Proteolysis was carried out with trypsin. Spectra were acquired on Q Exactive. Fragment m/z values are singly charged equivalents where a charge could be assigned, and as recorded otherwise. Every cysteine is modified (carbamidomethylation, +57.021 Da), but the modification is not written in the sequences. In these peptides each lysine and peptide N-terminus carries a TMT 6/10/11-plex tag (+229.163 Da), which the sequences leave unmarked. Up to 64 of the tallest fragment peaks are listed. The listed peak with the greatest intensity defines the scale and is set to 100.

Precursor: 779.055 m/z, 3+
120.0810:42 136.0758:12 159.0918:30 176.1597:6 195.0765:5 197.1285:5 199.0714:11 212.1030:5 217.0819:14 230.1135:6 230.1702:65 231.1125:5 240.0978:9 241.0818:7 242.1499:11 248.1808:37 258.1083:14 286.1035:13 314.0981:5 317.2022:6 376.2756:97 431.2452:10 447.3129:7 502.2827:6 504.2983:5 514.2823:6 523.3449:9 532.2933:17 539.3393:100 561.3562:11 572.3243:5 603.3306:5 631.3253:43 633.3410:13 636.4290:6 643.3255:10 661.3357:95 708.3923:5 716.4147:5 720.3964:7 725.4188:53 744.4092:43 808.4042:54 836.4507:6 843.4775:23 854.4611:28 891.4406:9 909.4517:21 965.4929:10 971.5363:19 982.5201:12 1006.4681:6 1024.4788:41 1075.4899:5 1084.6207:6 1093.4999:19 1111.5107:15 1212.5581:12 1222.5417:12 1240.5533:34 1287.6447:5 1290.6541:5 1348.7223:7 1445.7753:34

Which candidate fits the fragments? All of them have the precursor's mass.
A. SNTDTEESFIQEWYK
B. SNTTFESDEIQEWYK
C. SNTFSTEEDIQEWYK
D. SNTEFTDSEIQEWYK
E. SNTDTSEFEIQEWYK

Option D: SNTEFTDSEIQEWYK. Series b and y, matched ions: 11 for A, 12 for B, 9 for C, 14 for D and 10 for E.

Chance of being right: 0.99
Explained peaks: [(120.0810, "imm F"), (136.0758, "imm Y"), (159.0918, "imm W"), (199.0714, "internal TD-H2O"), (217.0819, "internal TD"), (230.1135, "internal QE-CO"), (230.1702, "tag ion"), (240.0978, "internal QE-H2O"), (242.1499, "internal IQ"), (258.1083, "internal QE"), (317.2022, "b1"), (376.2756, "y1"), (431.2452, "b2"), (504.2983, "a3"), (514.2823, "b3-H2O"), (532.2933, "b3"), (539.3393, "y2"), (633.3410, "a4"), (643.3255, "b4-H2O"), (661.3357, "b4"), (708.3923, "y3-NH3"), (725.4188, "y3"), (808.4042, "b5"), (836.4507, "y4-H2O"), (854.4611, "y4"), (891.4406, "b6-H2O"), (909.4517, "b6"), (965.4929, "y5-NH3"), (982.5201, "y5"), (1006.4681, "b7-H2O"), (1024.4788, "b7"), (1093.4999, "b8-H2O"), (1111.5107, "b8"), (1212.5581, "a9"), (1222.5417, "b9-H2O"), (1240.5533, "b9")]